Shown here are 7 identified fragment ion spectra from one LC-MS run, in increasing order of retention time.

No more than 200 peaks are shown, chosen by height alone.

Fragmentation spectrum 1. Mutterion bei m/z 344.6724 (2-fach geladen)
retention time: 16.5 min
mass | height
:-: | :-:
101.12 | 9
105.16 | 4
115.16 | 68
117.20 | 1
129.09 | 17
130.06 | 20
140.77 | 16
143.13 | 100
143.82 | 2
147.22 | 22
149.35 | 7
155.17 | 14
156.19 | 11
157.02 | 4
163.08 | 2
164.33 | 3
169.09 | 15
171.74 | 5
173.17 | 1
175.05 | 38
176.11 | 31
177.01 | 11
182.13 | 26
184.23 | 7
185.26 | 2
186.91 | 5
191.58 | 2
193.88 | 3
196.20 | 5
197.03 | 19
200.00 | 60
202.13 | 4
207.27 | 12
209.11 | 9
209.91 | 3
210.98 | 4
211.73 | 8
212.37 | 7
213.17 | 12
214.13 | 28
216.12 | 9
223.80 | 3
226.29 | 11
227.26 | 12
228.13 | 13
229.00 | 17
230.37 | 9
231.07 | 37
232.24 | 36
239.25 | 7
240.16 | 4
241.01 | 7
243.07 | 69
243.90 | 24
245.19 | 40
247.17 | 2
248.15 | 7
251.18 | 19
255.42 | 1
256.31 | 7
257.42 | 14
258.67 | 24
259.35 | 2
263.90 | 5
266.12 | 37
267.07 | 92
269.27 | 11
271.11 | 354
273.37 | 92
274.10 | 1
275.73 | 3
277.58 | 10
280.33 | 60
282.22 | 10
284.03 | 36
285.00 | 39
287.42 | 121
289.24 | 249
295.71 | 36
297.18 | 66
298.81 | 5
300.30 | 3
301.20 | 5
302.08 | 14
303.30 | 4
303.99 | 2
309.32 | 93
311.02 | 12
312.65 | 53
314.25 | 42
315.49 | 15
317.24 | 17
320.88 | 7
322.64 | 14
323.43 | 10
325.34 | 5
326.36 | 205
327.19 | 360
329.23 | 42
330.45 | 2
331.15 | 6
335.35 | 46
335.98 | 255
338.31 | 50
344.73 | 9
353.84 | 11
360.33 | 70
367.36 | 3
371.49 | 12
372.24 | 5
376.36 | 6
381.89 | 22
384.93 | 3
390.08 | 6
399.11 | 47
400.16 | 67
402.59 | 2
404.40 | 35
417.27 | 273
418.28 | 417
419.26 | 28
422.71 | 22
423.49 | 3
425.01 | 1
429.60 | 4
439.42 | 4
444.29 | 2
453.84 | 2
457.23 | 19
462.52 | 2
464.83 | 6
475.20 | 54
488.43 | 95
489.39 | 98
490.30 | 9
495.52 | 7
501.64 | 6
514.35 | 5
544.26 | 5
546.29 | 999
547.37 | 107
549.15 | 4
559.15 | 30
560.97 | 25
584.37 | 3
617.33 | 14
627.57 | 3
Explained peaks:
546.29: y6
418.28: y4
271.11: b4 or y3-H2O
335.98: parent-H2O^2
289.24: y3
547.37: y6 iso1
143.13: b2
489.39: y5
309.32: y7^2
115.16: a2
200.00: b3
175.05: y1
419.26: y4 iso1
214.13: y2-H2O
182.13: b3-H2O
490.30: y5 iso1
Proposed peptide: AAGAEGGR
Reliability: 99%
Lower-ranked matches: none close
Measured neutral mass: 687.330 Da

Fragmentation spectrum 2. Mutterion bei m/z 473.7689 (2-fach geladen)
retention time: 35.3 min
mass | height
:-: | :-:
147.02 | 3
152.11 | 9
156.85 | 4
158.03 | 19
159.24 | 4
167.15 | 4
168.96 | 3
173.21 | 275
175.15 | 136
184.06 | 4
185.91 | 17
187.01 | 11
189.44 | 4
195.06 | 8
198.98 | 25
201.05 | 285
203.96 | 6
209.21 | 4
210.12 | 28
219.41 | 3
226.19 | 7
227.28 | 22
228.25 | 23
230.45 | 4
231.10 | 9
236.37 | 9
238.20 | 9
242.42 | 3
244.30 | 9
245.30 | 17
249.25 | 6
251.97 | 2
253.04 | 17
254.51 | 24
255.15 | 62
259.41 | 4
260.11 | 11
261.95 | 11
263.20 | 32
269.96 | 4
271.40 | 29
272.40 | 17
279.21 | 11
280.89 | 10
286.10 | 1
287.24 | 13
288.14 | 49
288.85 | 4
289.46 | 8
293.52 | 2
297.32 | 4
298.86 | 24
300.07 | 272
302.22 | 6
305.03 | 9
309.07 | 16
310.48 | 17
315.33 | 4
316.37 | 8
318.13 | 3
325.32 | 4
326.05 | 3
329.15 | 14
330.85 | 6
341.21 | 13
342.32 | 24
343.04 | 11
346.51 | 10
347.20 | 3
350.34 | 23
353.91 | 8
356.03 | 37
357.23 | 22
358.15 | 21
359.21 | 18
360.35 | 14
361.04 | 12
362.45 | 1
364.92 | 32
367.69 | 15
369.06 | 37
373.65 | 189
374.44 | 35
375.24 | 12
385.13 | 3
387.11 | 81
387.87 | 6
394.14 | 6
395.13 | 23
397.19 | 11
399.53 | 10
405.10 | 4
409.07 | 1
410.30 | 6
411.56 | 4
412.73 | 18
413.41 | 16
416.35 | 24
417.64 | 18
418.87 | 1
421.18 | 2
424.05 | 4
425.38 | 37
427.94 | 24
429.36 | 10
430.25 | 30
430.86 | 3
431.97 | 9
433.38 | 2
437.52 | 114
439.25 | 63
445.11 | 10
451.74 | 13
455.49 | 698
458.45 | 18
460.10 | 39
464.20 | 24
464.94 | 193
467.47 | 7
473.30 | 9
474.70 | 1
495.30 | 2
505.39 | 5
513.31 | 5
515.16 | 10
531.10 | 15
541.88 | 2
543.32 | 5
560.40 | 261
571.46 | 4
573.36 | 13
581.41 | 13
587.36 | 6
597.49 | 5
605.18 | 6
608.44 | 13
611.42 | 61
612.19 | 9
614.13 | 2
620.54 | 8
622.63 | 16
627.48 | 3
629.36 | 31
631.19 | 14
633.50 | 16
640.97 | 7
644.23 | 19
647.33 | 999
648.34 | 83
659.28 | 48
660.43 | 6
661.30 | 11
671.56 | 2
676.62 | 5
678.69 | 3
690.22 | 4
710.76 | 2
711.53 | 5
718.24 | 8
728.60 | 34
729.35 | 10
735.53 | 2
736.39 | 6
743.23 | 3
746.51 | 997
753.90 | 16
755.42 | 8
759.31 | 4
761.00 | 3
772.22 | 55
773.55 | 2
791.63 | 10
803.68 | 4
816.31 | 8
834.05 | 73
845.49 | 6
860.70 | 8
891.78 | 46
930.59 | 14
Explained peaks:
647.33: y6
746.51: y7
201.05: b2
173.21: a2
300.07: b3
560.40: y5
464.94: parent-H2O^2
373.65: y7^2
175.15: y1
648.34: y6 iso1
387.11: b4
772.22: b8
288.14: y2
659.28: b7
369.06: b4-H2O
629.36: y6-H2O
430.25: y8^2
416.35: y3
660.43: b7 iso1
Proposed peptide: SLVSSGQIR
Reliability: 99%
Lower-ranked matches: none close
Measured neutral mass: 945.523 Da

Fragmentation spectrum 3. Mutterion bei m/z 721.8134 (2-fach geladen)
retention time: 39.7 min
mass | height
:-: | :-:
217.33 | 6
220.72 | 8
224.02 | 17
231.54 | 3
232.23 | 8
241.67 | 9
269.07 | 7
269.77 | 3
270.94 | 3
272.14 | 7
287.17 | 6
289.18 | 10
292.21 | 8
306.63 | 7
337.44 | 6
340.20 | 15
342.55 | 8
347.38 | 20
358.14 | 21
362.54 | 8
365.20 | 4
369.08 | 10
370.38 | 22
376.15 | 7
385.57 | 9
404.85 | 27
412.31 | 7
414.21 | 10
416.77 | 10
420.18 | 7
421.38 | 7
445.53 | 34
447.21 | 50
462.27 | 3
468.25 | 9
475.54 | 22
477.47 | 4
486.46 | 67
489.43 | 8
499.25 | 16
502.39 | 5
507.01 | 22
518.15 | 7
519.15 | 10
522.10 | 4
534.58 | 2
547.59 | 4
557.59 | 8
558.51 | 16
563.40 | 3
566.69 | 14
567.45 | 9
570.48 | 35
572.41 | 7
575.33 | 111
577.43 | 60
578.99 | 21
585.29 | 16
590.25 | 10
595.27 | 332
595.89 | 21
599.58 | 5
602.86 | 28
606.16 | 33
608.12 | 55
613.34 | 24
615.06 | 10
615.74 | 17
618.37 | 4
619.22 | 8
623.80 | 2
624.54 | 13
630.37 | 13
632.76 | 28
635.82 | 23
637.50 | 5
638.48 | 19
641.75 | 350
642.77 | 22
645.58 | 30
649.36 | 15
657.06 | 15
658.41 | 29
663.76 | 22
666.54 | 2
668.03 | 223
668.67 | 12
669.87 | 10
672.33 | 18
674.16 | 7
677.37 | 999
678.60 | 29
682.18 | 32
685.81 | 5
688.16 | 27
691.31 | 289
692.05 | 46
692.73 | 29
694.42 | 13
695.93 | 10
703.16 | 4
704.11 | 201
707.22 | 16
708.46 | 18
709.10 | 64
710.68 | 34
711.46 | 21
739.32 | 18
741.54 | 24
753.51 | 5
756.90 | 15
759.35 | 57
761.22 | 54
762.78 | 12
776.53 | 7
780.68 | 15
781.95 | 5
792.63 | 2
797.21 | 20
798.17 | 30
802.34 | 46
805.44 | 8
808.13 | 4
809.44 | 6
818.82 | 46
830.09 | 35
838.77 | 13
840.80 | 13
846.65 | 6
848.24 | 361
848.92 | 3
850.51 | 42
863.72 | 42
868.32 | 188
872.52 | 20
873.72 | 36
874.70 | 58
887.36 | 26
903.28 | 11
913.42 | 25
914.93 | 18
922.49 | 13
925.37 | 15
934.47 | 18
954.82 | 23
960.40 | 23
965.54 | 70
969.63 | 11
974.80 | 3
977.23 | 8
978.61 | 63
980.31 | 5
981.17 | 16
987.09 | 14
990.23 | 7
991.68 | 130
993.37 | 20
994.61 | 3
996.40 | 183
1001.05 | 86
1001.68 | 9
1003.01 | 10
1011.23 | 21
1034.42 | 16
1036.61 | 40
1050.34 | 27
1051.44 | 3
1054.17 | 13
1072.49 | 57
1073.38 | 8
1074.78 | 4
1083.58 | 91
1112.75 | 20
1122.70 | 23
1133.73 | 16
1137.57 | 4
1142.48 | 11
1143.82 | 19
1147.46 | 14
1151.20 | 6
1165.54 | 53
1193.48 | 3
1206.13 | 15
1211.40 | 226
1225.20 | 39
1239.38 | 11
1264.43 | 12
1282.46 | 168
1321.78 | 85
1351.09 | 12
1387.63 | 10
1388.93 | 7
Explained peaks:
848.24: y11
595.27: b6
1211.40: b14
704.11: y9
868.32: b9
996.40: b11
1282.46: b15
575.33: y8
1083.58: b12
761.22: y10
1165.54: y14
447.21: y6
682.18: b7
1050.34: y13-H2O
1051.44: y13-H2O iso1
Proposed peptide: GYGPGYSGEGASGAAAA
Reliability: 99%
Lower-ranked matches: none close
Measured neutral mass: 1441.612 Da

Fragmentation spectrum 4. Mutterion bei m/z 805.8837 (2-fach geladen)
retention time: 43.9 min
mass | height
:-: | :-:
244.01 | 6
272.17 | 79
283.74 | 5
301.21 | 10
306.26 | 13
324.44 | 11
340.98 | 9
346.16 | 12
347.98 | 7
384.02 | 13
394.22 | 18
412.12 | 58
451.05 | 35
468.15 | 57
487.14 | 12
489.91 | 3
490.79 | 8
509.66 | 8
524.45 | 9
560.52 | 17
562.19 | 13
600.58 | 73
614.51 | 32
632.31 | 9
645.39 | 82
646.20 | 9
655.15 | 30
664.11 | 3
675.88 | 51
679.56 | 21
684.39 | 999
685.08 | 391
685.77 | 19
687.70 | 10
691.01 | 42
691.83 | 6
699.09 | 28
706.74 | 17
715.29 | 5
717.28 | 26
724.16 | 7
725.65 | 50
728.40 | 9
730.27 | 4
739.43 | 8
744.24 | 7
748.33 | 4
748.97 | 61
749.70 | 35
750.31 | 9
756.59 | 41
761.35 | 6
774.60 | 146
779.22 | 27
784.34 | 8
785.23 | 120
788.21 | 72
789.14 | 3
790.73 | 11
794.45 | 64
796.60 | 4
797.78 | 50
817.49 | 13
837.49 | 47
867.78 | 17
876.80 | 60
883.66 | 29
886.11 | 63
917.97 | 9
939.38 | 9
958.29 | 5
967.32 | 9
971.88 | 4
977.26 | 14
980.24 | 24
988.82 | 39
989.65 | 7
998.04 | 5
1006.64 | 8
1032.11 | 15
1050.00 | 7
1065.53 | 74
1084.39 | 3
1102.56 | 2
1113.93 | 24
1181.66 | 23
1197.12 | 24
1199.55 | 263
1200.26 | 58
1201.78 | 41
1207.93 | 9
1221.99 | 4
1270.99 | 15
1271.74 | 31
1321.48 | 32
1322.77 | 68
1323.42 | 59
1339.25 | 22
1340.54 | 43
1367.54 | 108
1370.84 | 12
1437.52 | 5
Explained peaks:
684.39: y12^2
1199.55: y10
774.60: y6
1367.54: y12
272.17: y2
412.12: b4
468.15: y4-NH3
837.49: b8
1321.48: b12-H2O
614.51: y5
1181.66: y10-H2O
Proposed peptide: DQPAPNTIC[Carbamidomethyl]ENVPR
Reliability: 99%
Lower-ranked matches: none close
Measured neutral mass: 1609.753 Da

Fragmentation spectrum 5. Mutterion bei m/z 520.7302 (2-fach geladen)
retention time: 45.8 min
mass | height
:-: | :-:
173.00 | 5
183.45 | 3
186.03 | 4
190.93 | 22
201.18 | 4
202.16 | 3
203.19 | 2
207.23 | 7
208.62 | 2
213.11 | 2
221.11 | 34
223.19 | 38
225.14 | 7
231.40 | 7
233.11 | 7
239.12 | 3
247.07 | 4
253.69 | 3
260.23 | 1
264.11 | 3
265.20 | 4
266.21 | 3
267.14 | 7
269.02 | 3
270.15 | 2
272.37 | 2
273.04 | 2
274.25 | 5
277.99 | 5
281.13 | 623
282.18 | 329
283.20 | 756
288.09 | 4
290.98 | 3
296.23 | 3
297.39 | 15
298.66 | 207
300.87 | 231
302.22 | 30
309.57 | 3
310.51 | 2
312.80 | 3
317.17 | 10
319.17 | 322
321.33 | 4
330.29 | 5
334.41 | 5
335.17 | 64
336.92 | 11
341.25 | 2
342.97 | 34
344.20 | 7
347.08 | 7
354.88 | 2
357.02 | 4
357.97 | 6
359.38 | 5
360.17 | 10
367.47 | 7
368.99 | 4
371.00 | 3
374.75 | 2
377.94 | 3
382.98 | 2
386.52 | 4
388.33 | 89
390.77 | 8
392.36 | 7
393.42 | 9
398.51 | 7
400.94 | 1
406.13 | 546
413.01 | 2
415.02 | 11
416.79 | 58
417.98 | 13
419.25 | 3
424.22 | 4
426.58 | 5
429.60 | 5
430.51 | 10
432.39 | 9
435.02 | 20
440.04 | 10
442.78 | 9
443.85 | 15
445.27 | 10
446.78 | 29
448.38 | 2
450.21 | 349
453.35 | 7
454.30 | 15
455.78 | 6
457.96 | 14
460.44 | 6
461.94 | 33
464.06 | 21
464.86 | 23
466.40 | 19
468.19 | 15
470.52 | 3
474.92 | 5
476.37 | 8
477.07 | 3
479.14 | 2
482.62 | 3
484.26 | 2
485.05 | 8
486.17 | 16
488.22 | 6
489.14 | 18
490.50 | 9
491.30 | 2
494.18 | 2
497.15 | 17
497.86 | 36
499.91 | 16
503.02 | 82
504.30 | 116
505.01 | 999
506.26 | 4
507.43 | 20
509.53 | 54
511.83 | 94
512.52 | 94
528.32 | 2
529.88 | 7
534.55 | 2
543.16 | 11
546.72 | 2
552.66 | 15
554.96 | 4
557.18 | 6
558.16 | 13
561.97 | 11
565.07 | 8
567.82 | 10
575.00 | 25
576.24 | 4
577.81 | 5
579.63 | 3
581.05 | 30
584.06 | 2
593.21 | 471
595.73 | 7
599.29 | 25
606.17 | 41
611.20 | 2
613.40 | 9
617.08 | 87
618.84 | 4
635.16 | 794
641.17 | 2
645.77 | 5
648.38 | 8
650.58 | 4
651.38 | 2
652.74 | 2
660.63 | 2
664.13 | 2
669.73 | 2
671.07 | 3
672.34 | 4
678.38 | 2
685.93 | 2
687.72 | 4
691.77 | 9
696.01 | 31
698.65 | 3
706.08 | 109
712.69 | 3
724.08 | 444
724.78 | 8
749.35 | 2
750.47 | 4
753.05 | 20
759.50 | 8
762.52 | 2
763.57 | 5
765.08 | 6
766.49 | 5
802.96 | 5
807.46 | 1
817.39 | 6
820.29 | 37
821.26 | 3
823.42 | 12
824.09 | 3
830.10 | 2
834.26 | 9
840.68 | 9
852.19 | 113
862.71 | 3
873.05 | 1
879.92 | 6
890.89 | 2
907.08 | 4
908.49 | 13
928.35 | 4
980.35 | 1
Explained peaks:
635.16: b6
406.13: y4
504.30: b5-H2O
706.08: b7
512.52: parent-NH3^2
511.83: parent-H2O^2
617.08: b6-H2O
335.17: y3
606.17: y6
820.29: b8
221.11: y2
821.26: b8 iso1
Proposed peptide: AESFSIANSD
Reliability: 98%
Lower-ranked matches: none close
Measured neutral mass: 1039.446 Da

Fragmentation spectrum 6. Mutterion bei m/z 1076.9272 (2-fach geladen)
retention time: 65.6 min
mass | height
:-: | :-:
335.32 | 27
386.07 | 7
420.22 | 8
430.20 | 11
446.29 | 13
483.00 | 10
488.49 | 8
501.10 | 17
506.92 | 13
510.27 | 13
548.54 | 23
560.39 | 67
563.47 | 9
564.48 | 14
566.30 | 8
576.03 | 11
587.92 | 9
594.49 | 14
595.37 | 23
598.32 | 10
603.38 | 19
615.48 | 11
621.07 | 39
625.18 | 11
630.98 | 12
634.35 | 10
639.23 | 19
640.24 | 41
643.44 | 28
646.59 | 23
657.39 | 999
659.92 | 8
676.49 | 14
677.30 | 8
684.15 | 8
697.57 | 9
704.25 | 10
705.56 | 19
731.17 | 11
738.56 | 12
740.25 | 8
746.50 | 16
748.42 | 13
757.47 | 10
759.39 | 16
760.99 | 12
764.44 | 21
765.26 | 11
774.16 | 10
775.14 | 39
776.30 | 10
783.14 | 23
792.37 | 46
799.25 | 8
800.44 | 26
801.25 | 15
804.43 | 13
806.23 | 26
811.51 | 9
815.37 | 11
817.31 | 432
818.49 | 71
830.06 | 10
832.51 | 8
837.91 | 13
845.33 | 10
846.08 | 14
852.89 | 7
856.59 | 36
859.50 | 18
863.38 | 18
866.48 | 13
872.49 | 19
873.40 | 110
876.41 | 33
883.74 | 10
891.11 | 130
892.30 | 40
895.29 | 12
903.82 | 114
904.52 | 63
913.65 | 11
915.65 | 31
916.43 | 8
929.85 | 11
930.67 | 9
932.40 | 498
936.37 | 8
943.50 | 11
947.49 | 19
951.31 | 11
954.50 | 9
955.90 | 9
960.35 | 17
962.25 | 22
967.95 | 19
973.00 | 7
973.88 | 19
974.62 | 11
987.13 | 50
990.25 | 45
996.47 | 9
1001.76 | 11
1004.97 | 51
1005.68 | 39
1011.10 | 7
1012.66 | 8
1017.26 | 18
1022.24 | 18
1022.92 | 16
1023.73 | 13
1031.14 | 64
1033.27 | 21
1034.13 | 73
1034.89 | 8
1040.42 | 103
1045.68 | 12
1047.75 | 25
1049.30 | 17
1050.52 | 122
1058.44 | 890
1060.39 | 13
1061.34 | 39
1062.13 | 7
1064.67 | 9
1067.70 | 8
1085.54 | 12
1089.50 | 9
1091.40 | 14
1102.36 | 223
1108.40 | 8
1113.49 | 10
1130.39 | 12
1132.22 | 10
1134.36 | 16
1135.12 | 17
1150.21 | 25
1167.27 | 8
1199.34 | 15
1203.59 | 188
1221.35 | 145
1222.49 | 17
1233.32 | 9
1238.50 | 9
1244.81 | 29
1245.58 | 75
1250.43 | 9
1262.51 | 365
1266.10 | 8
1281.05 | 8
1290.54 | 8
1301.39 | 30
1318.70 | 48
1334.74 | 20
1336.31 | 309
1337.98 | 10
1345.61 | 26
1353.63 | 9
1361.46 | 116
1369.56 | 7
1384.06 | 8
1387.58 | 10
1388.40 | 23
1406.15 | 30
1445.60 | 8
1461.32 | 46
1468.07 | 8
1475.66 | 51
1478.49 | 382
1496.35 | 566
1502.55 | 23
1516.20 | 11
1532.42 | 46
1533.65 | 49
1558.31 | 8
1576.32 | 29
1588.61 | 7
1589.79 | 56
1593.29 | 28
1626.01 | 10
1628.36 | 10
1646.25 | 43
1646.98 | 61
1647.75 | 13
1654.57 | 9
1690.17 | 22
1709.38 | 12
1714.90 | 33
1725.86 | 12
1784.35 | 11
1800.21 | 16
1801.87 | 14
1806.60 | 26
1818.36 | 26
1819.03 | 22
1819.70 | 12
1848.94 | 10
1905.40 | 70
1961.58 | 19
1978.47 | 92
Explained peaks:
657.39: y5
1496.35: b14
932.40: y7
817.31: y6
1478.49: b14-H2O
1262.51: y10
1336.31: b13
1102.36: y9
1203.59: b12-H2O
1221.35: b12
891.11: b9
1361.46: y11
903.82: y16^2
873.40: b9-H2O
1978.47: b18
1034.13: b10-NH3
818.49: y6 iso1
1475.66: y12
1532.42: y13
640.24: y5-NH3
892.30: b9 iso1
621.07: b6
775.14: b8-NH3
1576.32: b15-NH3
1593.29: b15
1806.60: y16
1222.49: b12 iso1
776.30: b8-NH3 iso1
Proposed peptide: SC[Carbamidomethyl]VC[Carbamidomethyl]GGGNVC[Carbamidomethyl]GIDC[Carbamidomethyl]PPQC[Carbamidomethyl]R
Reliability: 99%
Lower-ranked matches: none close
Measured neutral mass: 2151.840 Da

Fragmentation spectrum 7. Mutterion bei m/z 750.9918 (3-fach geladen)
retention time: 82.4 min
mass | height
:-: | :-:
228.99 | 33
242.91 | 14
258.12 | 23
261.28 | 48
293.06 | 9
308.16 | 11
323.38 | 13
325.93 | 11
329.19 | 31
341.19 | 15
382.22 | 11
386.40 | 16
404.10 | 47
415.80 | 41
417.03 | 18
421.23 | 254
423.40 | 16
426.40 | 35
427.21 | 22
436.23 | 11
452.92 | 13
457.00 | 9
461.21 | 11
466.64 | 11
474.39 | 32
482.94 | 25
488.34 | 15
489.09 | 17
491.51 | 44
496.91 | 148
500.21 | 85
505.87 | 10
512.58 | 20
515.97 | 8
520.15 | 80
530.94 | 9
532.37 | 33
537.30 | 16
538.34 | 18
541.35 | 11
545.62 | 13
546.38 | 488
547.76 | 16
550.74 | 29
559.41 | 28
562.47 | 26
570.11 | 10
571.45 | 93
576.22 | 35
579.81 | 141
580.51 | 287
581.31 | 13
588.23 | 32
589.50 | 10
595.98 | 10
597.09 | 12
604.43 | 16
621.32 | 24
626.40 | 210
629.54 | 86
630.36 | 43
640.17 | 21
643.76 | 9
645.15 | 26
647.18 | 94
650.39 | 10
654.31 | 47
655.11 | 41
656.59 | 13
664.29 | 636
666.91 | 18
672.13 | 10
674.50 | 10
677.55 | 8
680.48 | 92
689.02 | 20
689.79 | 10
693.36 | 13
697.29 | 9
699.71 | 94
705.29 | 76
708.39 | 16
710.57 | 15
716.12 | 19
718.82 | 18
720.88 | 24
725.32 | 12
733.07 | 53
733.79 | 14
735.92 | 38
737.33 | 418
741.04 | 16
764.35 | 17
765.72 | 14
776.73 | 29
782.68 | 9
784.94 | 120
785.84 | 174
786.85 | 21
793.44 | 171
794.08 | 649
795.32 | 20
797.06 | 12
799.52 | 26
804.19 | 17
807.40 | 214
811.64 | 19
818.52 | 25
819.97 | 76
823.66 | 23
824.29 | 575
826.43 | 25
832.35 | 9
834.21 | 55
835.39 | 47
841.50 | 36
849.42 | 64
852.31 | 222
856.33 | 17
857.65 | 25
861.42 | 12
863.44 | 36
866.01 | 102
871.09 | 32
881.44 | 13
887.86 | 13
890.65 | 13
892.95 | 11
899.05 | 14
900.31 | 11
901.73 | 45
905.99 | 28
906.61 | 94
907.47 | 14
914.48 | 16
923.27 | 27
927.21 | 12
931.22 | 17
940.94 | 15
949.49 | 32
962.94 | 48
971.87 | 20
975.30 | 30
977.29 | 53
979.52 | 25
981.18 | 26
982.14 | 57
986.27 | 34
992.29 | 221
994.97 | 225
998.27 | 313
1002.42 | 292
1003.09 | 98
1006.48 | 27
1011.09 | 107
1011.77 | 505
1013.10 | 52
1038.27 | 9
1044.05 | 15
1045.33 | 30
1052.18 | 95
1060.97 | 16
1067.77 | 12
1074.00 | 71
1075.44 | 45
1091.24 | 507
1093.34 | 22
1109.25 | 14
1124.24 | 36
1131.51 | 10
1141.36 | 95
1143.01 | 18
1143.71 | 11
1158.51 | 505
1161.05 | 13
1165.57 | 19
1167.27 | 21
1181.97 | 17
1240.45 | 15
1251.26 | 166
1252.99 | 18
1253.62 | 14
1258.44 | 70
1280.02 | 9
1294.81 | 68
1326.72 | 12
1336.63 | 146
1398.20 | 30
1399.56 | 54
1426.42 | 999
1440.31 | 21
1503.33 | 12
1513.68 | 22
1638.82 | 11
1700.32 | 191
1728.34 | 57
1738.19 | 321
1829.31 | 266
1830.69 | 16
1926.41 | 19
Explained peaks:
1426.42: y12
794.08: y13^2
664.29: b6
824.29: b7
1091.24: b10
1011.77: y17^2
546.38: b10^2
737.33: y6
580.51: y9^2
421.23: y3
852.31: y7
992.29: b9
626.40: b11^2
785.84: b14^2
1251.26: b11
496.91: b9^2
866.01: b15^2
1052.18: b18^2
699.71: b12^2
647.18: b6-NH3
906.61: b16-H2O^2
629.54: y10^2
500.21: y8^2
520.15: y4
1258.44: y10
834.21: y7-H2O
962.94: y16^2
228.99: b2
1513.68: b13
Proposed peptide: NNPPQIC[Carbamidomethyl]PAVC[Carbamidomethyl]FN[Deamidated]GC[Carbamidomethyl]VC[Carbamidomethyl]NK picked at isotope +1
Reliability: 90%
Lower-ranked matches: none close
Measured neutral mass: 2249.954 Da (M+1 peak)

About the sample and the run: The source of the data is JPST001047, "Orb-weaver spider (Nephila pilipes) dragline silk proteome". The specimen is from Nephila pilipes. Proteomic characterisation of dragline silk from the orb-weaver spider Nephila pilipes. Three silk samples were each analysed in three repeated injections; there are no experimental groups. Conditions of this sample: material: dragline silk. The protease here was trypsin. Measured on LTQ Orbitrap. Low-resolution MS/MS; allow 0.5 m/z on fragment masses.